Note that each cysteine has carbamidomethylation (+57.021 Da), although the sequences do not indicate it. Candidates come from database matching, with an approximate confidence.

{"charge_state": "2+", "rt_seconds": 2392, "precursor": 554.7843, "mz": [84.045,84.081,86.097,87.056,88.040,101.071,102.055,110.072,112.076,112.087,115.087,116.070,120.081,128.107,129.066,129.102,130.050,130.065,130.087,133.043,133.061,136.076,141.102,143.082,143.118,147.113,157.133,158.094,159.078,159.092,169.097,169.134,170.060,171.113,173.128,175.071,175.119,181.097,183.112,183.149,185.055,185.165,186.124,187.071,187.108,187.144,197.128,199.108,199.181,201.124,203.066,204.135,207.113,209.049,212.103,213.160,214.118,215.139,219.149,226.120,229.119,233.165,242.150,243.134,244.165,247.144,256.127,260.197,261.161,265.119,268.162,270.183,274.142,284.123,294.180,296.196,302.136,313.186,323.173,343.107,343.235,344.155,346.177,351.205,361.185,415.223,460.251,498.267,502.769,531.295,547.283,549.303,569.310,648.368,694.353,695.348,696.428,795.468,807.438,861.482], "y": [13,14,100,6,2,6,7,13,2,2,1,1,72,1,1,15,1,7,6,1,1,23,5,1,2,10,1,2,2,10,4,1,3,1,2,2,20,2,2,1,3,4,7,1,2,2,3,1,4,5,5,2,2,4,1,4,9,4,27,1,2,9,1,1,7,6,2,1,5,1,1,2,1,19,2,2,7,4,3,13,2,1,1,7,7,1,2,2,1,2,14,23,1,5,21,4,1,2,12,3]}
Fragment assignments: 86.10 is imm(L/I) | 120.08 is imm(F) | 694.35 is y6 | 175.12 is y1 | 284.12 is b3-H2O | 547.28 is y5 | 807.44 is y7 | 233.17 is int. LF-CO | 361.19 is y3 | 302.14 is b3 | 203.07 is b2 | 261.16 is int. LF | 185.17 is int. VL-CO | 169.10 is int. SV-H2O | 213.16 is int. VL | 185.06 is b2-H2O | 175.07 is a2 | 88.04 is a1 | 460.25 is y4 | 187.11 is int. SV | 159.08 is int. AD-CO | 143.12 is int. VA-CO | 112.09 is imm(R-NH3) | 158.09 is y1-NH3 | 415.22 is b4 | 344.16 is y3-NH3 | 171.11 is int. VA | 274.14 is y5^2+ | 187.07 is int. AD
Peptide call: DSVLFSVADR - 0.99
Mods: none
Formula: C48H77N13O17
Bonds covered: 7 of 9
Organism: Homo sapiens
Observed mass: 1107.554 Da
Residues whose order the peaks leave open: D1-S2, A8-D9
Likely also present: FVNVVPTFGK/2 at m/z 554.31, with 147.11 is y1 | 204.14 is y2 | 247.14 is b2 | 351.21 is y3 | 549.30 is y5 | 648.37 is y6 | 861.48 is y8

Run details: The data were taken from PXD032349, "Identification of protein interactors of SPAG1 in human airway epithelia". The sample comes from Homo sapiens. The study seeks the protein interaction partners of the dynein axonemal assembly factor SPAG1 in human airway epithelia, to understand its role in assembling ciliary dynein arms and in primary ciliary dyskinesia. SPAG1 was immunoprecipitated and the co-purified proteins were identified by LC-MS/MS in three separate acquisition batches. Digestion of the proteins employed trypsin. Instrument: Q Exactive HF (fragmentation by HCD).